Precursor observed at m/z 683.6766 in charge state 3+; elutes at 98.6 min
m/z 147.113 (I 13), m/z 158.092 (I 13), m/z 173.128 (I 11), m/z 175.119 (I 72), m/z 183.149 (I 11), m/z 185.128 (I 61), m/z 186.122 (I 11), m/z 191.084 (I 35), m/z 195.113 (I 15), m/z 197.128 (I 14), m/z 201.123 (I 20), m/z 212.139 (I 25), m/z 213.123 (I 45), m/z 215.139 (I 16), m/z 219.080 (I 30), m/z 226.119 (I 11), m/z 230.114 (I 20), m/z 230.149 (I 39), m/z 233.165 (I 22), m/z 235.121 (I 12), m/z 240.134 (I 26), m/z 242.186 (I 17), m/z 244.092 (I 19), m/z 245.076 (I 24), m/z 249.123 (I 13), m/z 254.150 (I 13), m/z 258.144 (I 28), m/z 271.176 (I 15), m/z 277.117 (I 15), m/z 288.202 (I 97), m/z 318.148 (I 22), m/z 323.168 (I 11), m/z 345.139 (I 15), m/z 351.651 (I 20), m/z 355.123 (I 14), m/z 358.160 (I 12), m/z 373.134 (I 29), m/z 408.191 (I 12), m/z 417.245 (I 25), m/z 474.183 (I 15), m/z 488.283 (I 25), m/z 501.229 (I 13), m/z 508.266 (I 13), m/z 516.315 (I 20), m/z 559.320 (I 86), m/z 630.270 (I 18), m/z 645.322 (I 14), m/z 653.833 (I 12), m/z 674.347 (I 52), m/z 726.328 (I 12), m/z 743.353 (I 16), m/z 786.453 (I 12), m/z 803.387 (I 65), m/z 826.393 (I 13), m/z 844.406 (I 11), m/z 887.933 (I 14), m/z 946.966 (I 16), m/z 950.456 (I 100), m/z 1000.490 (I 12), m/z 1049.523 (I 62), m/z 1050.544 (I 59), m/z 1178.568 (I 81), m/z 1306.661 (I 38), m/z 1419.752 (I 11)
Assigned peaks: 175.12 y1 +R, 288.20 y2 +I, 417.25 y3 +E, 488.28 y4 +A, 559.32 y5 +A, 674.35 y6 +D, 803.39 y7 +E, 950.46 y8 +F, 1049.52 y9 +V, 1178.57 y10 +E, 1306.66 y11 +K, 653.83 y11++, 1419.75 y12 +L, 946.97 y16++, 258.14 b2 +(cam)-VT, 501.23 b4 +QD, 630.27 b5 +E, 743.35 b6 +L, 1000.49 b8 +KE, 158.09 y1-NH3, 271.18 y2-NH3, 645.32 y11-NH3++, 887.93 y15-NH3++, 240.13 b2-H2O, 726.33 b6-NH3, 230.15 a2, 230.11 int. TQ, 242.19 int. LK, 244.09 int. QD, 245.08 int. DE, 249.12 int. FE-CO, 277.12 int. FE, 345.14 int. TQD, 355.12 int. QDE-H2O, 358.16 int. DEL, 373.13 int. QDE, 474.18 int. TQDE
Assignment: (cam)-VTQDELKEVFEDAAEIR
Confidence: 90%
Modifications: carbamidomethylation on the N-terminus
Elemental formula: C88H141N23O33
Bonds covered: 15 of 16
From protein: Nucleolin (NCL, P19338)
Location: 404-420
Neutral mass: 2048.008 Da

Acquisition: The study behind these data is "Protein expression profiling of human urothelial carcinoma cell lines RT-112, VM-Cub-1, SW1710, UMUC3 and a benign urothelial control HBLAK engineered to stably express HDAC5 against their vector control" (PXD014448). Species of origin: Homo sapiens. The sample: strain: UM-UC-3; material: cultured cells; genotype: HDAC5 overexpression (lentiviral); health: urothelial carcinoma; medium: DMEM GlutaMAX with 10% fetal calf serum. Enzyme used for proteolysis: trypsin. The peptide ions were fragmented by HCD; the mass spectrometer was Q Exactive.